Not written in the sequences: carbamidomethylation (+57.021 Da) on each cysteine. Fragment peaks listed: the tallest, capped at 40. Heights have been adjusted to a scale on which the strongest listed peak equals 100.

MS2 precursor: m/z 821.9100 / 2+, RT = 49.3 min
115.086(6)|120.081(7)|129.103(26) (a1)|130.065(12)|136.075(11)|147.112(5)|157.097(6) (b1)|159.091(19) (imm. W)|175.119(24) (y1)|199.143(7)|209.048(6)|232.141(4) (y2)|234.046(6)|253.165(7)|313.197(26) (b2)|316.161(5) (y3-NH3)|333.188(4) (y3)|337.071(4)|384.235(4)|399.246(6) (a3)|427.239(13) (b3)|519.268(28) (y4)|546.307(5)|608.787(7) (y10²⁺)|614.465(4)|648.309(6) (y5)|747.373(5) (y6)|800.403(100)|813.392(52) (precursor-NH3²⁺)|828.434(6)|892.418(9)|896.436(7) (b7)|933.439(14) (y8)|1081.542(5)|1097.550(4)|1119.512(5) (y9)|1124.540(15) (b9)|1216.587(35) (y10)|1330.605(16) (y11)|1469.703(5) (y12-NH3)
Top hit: (carb)-IRNPWGEVEWTGR [99%]
Modifications: carbamylation on the N-terminus
Calculated mass: 1641.8012 Da
Mass error: +2.6 ppm
Cleavages seen: 11 of 12
Protein: Calpain-2 catalytic subunit (CAPN2, P17655)
Residues: 284-296
Species: Homo sapiens
Order taken from the database: G6-E7

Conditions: The material is from Homo sapiens. Recorded for this sample: material: lung tissue; clinical group: lung squamous cell carcinoma tumor; method: label-free LC-MS/MS, Q Exactive, basic reversed-phase fractionation; fraction: bRPLC fraction 02. Digestion enzyme: trypsin. Note that fragmentation was by HCD.